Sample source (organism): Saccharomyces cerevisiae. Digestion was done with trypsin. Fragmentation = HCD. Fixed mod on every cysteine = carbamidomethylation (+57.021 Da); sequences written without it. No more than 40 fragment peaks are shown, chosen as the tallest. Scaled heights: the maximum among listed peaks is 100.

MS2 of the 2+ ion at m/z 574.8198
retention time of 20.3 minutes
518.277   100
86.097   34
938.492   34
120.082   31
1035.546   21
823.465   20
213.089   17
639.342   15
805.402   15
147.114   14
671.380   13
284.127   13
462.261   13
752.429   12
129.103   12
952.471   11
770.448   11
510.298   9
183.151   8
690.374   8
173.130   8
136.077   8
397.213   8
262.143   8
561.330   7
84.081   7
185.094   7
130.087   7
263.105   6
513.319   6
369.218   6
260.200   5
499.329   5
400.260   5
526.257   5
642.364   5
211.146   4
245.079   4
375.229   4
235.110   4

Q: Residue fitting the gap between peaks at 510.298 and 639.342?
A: gap=129.044; residue=glutamate (E); residue mass=129.043

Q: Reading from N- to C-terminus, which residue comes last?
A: It is lysine (K).

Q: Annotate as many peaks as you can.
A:
147.114 → y1
260.200 → y2
752.429 → y6
823.465 → y7
938.492 → y8
1035.546 → y9
518.277 → y9^2+
211.146 → b2
397.213 → b4
510.298 → b5
639.342 → b6
129.103 → y1-H2O
130.087 → y1-NH3
183.151 → a2
369.218 → a4
185.094 → internal-PD-CO
213.089 → internal-PD
284.127 → internal-PDA
526.257 → internal-PDAIE
84.081 → Imm-K-NH3
86.097 → Imm-L/I
136.077 → Imm-Y

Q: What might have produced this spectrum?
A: IPDAIESYIK
Match confidence: 0.99
Runners-up: none found

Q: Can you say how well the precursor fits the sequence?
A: By calculation the m/z is 574.8135, which means an error of +10.9 ppm.

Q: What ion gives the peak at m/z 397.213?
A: What appears at m/z 397.213 is b4, namely the first 4 residues (IPDA), charge 1+.

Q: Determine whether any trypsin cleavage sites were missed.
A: None were missed.